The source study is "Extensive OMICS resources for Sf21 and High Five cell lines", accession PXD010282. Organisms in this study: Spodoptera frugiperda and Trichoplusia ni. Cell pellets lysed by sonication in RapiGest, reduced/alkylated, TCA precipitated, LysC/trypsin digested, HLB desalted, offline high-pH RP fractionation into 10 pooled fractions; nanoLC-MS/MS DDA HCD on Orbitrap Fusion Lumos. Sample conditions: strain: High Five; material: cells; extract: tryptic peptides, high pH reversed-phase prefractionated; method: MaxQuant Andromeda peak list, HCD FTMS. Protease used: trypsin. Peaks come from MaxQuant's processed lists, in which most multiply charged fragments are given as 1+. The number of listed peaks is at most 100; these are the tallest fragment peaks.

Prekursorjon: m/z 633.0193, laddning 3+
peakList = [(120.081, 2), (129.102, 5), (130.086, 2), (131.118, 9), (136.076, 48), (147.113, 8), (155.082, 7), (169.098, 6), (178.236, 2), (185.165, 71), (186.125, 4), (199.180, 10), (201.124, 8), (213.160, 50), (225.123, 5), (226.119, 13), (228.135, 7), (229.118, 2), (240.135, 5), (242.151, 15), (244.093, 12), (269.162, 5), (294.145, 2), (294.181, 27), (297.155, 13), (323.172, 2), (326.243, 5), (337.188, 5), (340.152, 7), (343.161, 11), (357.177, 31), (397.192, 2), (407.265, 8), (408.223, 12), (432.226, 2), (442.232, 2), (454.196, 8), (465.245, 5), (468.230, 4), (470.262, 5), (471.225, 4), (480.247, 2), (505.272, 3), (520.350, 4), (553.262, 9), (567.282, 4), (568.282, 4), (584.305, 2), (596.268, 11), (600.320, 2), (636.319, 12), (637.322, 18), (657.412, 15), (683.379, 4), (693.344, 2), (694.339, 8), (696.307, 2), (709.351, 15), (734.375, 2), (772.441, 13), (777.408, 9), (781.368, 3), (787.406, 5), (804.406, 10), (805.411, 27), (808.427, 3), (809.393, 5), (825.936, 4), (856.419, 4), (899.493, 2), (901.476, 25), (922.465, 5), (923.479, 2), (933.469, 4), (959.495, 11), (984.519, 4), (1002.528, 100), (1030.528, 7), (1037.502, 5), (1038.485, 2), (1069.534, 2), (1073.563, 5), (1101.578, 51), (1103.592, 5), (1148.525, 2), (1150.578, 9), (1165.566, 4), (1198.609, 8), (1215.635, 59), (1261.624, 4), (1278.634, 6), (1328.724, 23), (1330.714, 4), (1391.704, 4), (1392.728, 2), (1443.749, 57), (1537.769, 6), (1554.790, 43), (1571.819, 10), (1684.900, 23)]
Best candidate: VLLQDLNVTEDHLIFK (very strong, 99%)
Modified residues: none; Molecular formula: C87H141N21O26; Bonds covered: 15 of 15; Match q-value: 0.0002; Order not shown by the fragments: none
Ions assigned: 147.11 -> y1 +K | 294.18 -> y2 +F | 407.27 -> y3 +I | 520.35 -> y4 +L | 657.41 -> y5 +H | 772.44 -> y6 +D | 901.48 -> y7 +E | 1002.53 -> y8 +T | 1101.58 -> y9 +V | 1215.64 -> y10 +N | 1328.72 -> y11 +L | 1443.75 -> y12 +D | 1571.82 -> y13 +Q | 1684.90 -> y14 +L | 899.49 -> y15++ +L | 213.16 -> b2 +VL | 326.24 -> b3 +L | 129.10 -> y1-H2O | 130.09 -> y1-NH3 | 442.23 -> y7-H2O++ | 984.52 -> y8-H2O | 1198.61 -> y10-NH3 | 1554.79 -> y13-NH3 | 777.41 -> y13-H2O++ | 185.17 -> a2 | 201.12 -> int. VT | 228.14 -> int. LN | 229.12 -> int. DL | 242.15 -> int. LQ | 244.09 -> int. QD | 343.16 -> int. DLN | 357.18 -> int. LQD | 470.26 -> int. LLQD | 120.08 -> imm F